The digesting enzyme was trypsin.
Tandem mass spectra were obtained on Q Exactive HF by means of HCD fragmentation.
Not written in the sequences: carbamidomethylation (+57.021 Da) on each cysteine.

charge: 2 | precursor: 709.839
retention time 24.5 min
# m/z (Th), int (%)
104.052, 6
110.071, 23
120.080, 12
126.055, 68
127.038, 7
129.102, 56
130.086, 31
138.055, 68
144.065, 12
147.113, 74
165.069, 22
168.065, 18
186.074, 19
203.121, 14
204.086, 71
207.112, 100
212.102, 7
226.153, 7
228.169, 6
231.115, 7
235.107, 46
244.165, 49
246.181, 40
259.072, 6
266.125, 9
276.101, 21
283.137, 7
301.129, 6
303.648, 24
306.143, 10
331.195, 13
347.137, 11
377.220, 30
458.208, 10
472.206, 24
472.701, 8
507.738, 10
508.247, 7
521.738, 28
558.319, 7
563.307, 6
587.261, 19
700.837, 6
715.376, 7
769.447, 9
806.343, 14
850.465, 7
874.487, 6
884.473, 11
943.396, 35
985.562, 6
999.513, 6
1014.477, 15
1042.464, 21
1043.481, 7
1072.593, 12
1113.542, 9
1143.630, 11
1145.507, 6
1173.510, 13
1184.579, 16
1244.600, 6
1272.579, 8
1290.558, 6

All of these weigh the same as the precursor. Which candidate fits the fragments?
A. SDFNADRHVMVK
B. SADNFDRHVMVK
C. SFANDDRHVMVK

It's C: SFANDDRHVMVK. Matched b and y ions by option: 13 for A, 13 for B and 18 for C.

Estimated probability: 0.90
Fragment ions:
ion	m/z
imm. M	104.052
imm. H	110.071
imm. F	120.080
y1-H2O	129.102
y1-NH3	130.086
y1	147.113
int VM-CO	203.121
a2	207.112
y2-H2O	228.169
int VM	231.115
b2	235.107
y2	246.181
b3	306.143
y3	377.220
b8^2	472.206
b9^2	521.738
b10^2	587.261
precursor-H2O^2	700.837
y6	769.447
b7	806.343
y7	884.473
b8	943.396
y8	999.513
a9	1014.477
b9	1042.464
y9	1113.542
a10	1145.507
b10	1173.510
y10	1184.579
b11	1272.579